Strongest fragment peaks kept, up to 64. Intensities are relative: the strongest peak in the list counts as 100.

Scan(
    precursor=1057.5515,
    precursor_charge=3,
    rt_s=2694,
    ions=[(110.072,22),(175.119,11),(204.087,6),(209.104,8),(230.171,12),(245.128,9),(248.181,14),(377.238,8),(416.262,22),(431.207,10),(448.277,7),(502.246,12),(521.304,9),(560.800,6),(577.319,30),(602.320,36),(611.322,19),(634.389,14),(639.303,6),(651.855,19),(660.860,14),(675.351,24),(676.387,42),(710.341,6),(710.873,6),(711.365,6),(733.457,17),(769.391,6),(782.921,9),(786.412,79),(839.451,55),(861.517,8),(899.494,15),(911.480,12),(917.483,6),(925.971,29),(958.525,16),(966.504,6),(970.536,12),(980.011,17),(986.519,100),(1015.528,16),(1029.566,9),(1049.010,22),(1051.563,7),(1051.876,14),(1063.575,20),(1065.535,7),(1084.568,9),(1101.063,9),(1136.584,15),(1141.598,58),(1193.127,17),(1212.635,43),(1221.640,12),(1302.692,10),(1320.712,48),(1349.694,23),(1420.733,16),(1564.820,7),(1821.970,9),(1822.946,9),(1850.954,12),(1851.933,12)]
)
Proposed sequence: [TMT6plex]-GPHLVQSDGTVPFWAHAGNAIPSADQIR, 99%
PTMs: a TMT 6/10/11-plex tag on the N-terminus; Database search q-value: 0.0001; Species: Rattus norvegicus; Order not shown by the fragments: G1-H3, S7-D8, P12-F13, P22-D25, Q26-I27
Assigned peaks: 175.119 y1, 416.262 y3, 786.412 y7, 899.494 y8, 970.536 y9, 1084.568 y10, 1141.598 y11, 1212.635 y12, 1349.694 y13, 675.351 y13^2, 1420.733 y14, 710.873 y14^2, 925.971 y17^2, 521.304 b3, 634.389 b4, 733.457 b5, 861.517 b6, 1063.575 b8, 560.800 b9^2, 1221.640 b10, 611.322 b10^2, 1320.712 b11, 660.860 b11^2, 782.921 b13^2, 911.480 b15^2, 980.011 b16^2, 1015.528 b17^2, 1101.063 b19^2, 1136.584 b20^2, 1193.127 b21^2, 769.391 y7-NH3, 966.504 y18-H2O^2, 1302.692 b11-H2O, 651.855 b11-H2O^2, 1051.876 parent-NH3^3, 209.104 int AH, 245.128 int PF, 431.207 int PFW, 502.246 int PFWA, 639.303 int PFWAH, 710.341 int PFWAHA, 110.072 Imm-H, 230.171 cleaved tag

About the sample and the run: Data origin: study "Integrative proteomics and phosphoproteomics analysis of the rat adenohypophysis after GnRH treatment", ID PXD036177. Species: Rattus norvegicus. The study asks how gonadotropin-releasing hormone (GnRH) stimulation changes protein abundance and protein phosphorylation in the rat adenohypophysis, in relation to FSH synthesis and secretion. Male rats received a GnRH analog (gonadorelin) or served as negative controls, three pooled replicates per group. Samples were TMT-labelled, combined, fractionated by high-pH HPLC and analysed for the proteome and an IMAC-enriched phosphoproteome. The sample: material: adenohypophysis; multiplexed conditions: negative control and GnRH (gonadorelin) treated. For digestion, trypsin was used. Measured on Q Exactive HF (HCD).